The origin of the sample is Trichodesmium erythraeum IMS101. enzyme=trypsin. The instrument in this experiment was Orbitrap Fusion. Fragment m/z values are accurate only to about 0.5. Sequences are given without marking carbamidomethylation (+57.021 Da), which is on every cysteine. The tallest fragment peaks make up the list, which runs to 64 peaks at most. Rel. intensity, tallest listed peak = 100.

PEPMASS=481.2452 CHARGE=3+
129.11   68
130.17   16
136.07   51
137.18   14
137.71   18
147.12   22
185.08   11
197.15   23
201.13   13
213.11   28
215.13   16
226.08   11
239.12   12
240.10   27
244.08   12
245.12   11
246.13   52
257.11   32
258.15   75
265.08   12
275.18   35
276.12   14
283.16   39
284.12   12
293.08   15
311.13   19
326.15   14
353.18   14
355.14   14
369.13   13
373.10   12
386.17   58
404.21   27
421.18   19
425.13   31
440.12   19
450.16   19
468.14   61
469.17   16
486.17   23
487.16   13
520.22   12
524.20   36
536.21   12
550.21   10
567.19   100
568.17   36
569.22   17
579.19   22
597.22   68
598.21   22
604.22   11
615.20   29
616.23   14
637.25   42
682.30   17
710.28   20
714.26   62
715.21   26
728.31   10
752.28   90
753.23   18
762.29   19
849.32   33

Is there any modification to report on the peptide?
Nope.

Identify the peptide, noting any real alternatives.
EIKDEIFYEQK
Certainty: 0.99
Competing matches: nothing close

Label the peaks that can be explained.
y1-H2O (129.11); imm(Y) (136.07); y1 (147.12); a2 (215.13); y2-H2O (257.11); y2 (275.18); b3-H2O (353.18); y3 (404.21); b4-H2O (468.14); b4 (486.17); b8++ (520.22); y8++ (536.21); y4-NH3 (550.21); y4 (567.19); y4 isotope (568.17); b5 (615.20); b5 isotope (616.23); b6-H2O (710.28); y5 (714.26); y5 isotope (715.21); b6 (728.31)

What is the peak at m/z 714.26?
The ion observed at m/z 714.26 is y5. It represents the last 5 residues (FYEQK), charge 1+.

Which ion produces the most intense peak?
m/z 567.19 = y4; the last 4 residues (YEQK), charge 1+.

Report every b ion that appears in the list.
b4, b5, b6 and b8.

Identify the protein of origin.
Methyltransferase type 12 (Tery_2156, Q113D4), residues 162 to 172.